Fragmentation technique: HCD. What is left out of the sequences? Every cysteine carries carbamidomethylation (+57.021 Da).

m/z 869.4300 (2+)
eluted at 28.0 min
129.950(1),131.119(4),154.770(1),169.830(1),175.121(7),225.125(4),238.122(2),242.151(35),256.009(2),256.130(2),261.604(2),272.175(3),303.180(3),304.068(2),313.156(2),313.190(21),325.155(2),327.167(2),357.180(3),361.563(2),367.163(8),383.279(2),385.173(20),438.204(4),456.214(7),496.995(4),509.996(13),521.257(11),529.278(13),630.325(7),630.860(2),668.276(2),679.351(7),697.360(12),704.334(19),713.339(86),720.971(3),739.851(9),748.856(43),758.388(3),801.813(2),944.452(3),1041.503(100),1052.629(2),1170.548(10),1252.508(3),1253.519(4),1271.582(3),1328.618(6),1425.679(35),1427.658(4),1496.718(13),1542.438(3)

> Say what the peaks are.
[(175.121, "y1 +R"), (303.180, "y3 +GA"), (529.278, "y5 +PE"), (630.325, "y6 +T"), (758.388, "y7 +Q"), (944.452, "y9 +GE"), (1041.503, "y10 +P"), (521.257, "y10++"), (1170.548, "y11 +E"), (1328.618, "y13 +GT"), (1425.679, "y14 +P"), (713.339, "y14++"), (1496.718, "y15 +A"), (748.856, "y15++"), (242.151, "b2 +LQ"), (313.190, "b3 +A"), (697.360, "b7"), (704.334, "y14-H2O++"), (739.851, "y15-H2O++"), (225.125, "b2-NH3"), (679.351, "b7-H2O"), (238.122, "int(PGT-H2O)"), (256.130, "int(PGT)"), (327.167, "int(QTP)"), (385.173, "int(PGTE)"), (456.214, "int(EQTP)")]

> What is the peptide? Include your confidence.
LQAPGTEPGEQTPEGAR
Conf.: very strong
Alternatives: -

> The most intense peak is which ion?
That peak, m/z 1041.503, is y10: the last 10 residues (PGEQTPEGAR), charge 1+.

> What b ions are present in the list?
b2, b3 and b7.

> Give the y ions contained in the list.
y1, y3, y5, y6, y7, y9, y10, y11, y13, y14 and y15.

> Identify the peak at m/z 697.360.
The ion observed at m/z 697.360 is b7. It represents the first 7 residues (LQAPGTE), charge 1+.